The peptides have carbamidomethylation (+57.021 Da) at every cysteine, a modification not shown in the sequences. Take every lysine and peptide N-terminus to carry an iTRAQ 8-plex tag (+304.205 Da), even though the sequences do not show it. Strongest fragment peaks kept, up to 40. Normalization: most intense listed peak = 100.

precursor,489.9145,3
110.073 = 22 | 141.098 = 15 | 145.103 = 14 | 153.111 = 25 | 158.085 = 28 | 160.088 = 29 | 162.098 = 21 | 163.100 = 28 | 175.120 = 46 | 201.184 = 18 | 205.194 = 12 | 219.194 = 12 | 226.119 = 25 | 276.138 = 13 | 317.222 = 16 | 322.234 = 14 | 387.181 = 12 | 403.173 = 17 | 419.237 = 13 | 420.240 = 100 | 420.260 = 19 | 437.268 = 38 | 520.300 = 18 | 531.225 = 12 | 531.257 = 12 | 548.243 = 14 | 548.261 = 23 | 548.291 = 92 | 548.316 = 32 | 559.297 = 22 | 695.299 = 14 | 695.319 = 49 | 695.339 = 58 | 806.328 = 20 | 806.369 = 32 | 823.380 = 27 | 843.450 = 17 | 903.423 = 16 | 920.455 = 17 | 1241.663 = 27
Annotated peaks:
mz,ion
175.120,y1
548.261,y4
695.339,y5
823.380,y6
920.455,y7
420.240,b1
548.291,b2
403.173,y3-NH3
531.225,y4-NH3
806.369,y6-NH3
903.423,y7-NH3
520.300,a2
226.119,internal QP
Rank 1: DQPQFQNMR, probability 99%
Modified residues: only the fixed ones
Matched intensity: 47%
Bonds covered: 6 of 8
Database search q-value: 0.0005
Species: Felis catus

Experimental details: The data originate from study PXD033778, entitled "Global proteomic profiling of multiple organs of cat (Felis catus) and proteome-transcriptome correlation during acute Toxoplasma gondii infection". Source organism: Felis catus. The sample: time: 7 days post-infection. Protein digestion was performed with trypsin. Measurements were performed with TripleTOF 5600 as the instrument.